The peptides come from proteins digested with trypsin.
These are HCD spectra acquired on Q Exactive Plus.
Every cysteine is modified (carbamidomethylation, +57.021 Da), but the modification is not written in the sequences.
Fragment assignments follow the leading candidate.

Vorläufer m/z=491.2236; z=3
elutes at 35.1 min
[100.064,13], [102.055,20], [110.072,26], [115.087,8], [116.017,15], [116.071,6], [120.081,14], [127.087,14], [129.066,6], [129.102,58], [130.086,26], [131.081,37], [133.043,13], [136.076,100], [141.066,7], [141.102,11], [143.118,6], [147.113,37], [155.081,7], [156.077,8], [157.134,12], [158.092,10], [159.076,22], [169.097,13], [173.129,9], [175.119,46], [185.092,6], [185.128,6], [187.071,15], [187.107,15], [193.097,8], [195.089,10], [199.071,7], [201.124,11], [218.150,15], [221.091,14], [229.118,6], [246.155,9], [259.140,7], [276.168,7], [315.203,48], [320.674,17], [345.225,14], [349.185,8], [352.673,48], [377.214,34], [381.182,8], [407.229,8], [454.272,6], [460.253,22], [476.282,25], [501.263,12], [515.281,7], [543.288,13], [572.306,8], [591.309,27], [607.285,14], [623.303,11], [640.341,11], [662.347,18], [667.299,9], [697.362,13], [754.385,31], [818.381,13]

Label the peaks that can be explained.
  136.08 immonium Y
  175.12 y(1)
  377.21 y(3)
  591.31 y(5)
  476.28 y(4)
  102.06 immonium E
  662.35 y(6)
  133.04 immonium C(cam)
  158.09 y(1)-NH3
  349.19 b(3)
  276.17 y(2)
  259.14 y(2)-NH3

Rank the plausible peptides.
* KYGEDGCADVTTR, 90%

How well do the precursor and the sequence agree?
Against the calculated m/z of 491.2209, the error is +5.5 ppm.